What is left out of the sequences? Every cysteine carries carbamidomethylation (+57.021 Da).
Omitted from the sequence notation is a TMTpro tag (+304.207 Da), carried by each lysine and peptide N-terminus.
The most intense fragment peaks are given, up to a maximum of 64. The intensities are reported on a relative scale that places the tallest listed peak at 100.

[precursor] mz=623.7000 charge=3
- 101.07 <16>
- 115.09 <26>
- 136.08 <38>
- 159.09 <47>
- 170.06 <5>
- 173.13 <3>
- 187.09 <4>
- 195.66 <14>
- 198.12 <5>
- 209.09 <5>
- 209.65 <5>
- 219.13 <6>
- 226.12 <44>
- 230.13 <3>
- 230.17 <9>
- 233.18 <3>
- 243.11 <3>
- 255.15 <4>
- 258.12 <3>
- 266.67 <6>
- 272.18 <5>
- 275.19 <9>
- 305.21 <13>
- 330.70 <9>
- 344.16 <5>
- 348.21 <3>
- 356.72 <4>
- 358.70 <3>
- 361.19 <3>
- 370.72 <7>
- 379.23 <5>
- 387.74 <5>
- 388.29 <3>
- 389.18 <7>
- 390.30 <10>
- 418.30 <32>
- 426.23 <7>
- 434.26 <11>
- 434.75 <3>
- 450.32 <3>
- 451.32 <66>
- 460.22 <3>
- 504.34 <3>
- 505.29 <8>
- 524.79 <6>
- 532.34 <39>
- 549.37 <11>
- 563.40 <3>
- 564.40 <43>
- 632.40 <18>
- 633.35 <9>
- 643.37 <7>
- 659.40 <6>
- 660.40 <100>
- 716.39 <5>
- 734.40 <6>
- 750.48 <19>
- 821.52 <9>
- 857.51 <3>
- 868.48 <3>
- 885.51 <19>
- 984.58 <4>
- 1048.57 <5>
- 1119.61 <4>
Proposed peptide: INQPQYAWLK, confident, 99%
Share of listed intensity explained: 71%
Cleavages seen: 8 of 9
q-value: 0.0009
Protein match: Alpha-aminoadipic semialdehyde dehydrogenase (ALDH7A1, P49419)
Organism: Homo sapiens
Observed mass: 1868.078 Da
Assigned peaks:
101.07 → immonium Q
136.08 → immonium Y
159.09 → immonium W
198.12 → internal QP-CO
226.12 → internal QP
230.13 → internal AW-CO
243.11 → internal NQ
258.12 → internal AW
305.21 → cleaved tag
389.18 → internal PQY
390.30 → a1
418.30 → b1
451.32 → y1
460.22 → internal PQYA
504.34 → a2
532.34 → b2
564.40 → y2
632.40 → a3
643.37 → b3-NH3
660.40 → b3
750.48 → y3
821.52 → y4
857.51 → a5
868.48 → b5-NH3
885.51 → b5
984.58 → y5
1048.57 → b6
1119.61 → b7

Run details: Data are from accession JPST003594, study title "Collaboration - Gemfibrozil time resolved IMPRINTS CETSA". Sample origin: Homo sapiens. Sample details: strain: PC3; fraction: 18. The peptides come from proteins digested with trypsin. Instrument used: Q Exactive. Fragmentation used: HCD.